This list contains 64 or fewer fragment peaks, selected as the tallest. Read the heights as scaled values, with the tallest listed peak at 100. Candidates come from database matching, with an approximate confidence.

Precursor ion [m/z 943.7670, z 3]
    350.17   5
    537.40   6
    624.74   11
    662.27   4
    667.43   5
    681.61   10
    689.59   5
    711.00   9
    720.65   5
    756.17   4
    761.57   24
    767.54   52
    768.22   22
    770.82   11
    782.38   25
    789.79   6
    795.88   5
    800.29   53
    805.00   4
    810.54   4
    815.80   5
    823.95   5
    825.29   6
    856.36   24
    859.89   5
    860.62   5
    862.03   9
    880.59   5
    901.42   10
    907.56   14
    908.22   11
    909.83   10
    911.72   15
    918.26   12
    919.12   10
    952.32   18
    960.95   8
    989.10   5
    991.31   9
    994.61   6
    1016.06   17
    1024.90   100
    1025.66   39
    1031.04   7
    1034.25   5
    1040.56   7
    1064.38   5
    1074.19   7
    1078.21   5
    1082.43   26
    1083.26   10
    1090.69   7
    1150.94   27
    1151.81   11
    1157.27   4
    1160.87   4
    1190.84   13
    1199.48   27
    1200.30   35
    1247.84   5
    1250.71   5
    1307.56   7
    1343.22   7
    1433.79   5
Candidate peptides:
* MDWPHDPDGEEGSEGGRKYGQAVIAK - fairly high, 90%
PTMs: none
Molecular formula: C121H181N35O42S
Theoretical neutral mass: 2828.2824 Da
Error: -1.1 ppm
Bonds covered: 10 of 25
Neutral mass: 2828.279 Da
Marked peaks: 1024.90 y20 2+, 767.54 y22 3+, 1200.30 b22 2+, 1199.48 y23 2+, 1150.94 y22 2+, 1082.43 y21 2+, 782.38 b6, 1190.84 y11, 624.74 y12 2+, 862.03 y24 3+, 991.31 b18 2+, 825.29 y16 2+, 1247.84 y12, 667.43 b5

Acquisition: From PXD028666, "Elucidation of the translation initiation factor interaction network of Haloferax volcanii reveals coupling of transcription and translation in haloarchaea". Species sampled: Haloferax volcanii. Experimental condition: material: cytoplasmic extract, nickel affinity eluate; extract: His6-tag co-affinity isolation, tryptic digest. Proteins were digested with trypsin. Instrument used: LTQ Orbitrap Velos. Fragmentation used: CID. The fragment scans are low resolution (about ±0.5 m/z).